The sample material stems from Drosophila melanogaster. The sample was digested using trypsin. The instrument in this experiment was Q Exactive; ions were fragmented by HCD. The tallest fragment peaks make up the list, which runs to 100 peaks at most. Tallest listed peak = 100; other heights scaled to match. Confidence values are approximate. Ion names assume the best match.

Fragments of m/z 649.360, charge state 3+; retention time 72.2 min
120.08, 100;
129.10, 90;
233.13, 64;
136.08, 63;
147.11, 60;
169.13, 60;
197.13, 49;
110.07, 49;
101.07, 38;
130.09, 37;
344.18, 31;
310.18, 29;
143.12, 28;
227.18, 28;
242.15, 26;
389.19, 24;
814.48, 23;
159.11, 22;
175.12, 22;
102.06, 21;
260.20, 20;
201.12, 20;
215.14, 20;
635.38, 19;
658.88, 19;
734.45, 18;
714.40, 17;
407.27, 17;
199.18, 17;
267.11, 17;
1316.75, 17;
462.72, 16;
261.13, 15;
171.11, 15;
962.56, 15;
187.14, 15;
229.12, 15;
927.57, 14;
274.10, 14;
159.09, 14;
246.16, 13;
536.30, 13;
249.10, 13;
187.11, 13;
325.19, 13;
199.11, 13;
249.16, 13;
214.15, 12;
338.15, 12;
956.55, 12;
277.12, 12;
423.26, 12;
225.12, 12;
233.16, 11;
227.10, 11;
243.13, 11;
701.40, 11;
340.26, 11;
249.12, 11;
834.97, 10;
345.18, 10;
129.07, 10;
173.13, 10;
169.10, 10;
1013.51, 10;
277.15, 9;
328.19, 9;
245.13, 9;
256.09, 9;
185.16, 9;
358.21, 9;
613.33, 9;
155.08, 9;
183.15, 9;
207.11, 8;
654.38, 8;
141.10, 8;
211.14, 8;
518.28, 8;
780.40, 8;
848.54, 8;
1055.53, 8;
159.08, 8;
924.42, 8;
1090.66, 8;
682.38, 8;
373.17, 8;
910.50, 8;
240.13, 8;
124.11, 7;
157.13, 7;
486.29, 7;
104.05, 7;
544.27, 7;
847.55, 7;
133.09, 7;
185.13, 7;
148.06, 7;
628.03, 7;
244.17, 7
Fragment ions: y1 +K 147.11, y2 +I 260.20, y3 +F 407.27, y4 +E 536.30, y5 +V 635.38, y6 +V 734.45, y8 +DI 962.56, y9 +K 1090.66, y11 +PE 1316.75, y11++ 658.88, b2 +M[Oxidation]L 261.13, b3 +Q 389.19, y1-H2O 129.10, y1-NH3 130.09, y12-NH3++ 714.40, y14-NH3++ 834.97, b2-CH4SO 197.13, b3-CH4SO 325.19, a2 233.13, prec-CH4SO+++ 628.03, internal-DIV 328.19, internal-EKD 373.17, internal-PEKDIV 682.38, imm Q 101.07, imm E 102.06, imm M 104.05, imm F 120.08
Call: M[Oxidation]LQIQPEKDIVVEFIK
Match confidence: 0.99
PTMs: oxidation on M1; Molecular formula: C89H148N20O26S; Backbone bonds with an ion: 11 of 15; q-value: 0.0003; Species: Drosophila melanogaster; Order taken from the database: M1-L2, I4-Q5, P6-E7, D9-I10